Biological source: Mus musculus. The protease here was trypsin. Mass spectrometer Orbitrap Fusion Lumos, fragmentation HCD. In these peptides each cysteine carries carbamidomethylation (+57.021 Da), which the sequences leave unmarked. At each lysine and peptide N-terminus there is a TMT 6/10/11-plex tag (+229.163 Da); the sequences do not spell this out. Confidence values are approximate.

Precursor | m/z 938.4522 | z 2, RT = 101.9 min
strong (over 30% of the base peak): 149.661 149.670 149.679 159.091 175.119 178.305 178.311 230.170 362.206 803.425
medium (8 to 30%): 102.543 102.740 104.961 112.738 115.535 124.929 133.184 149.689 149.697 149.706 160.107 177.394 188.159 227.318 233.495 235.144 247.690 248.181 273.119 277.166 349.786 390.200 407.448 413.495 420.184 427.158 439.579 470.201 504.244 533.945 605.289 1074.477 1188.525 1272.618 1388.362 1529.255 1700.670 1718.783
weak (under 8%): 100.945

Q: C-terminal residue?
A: R = arginine.

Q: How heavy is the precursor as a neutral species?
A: From (m/z − 1.00728) × 2 we get 1874.890 Da.

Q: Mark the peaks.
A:
230.170  cleaved tag
175.119  y1
362.206  a1
159.091  imm(W)
390.200  b1
504.244  b2
605.289  b3
1188.525  b8
1074.477  b7
273.119  y2-NH3
470.201  int. PWAD

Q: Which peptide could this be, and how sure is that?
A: CNTPWADNWLVDR, 99%

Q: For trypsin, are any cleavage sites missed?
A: No site was missed.